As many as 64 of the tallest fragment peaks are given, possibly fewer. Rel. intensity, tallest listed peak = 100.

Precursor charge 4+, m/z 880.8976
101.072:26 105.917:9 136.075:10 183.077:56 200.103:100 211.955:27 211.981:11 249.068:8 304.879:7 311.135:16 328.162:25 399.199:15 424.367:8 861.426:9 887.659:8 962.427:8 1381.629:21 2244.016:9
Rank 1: AQQAQGGANAEGKADDNVVDAEYEEVNDDQNKK
Chance of being right: 60%
Competing matches: another sequence or form [40%]
Identified fragments: b2 (200.103), b2-NH3 (183.077), imm. Q (101.072), b3 (328.162), y11 (1381.629), b3-NH3 (311.135), b4 (399.199), imm. Y (136.075)

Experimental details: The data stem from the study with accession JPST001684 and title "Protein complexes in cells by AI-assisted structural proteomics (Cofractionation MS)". Species: Bacillus subtilis subsp. subtilis str. 168. The sample: strain: 168. Peptides were produced with trypsin as the protease. The instrument was Q Exactive.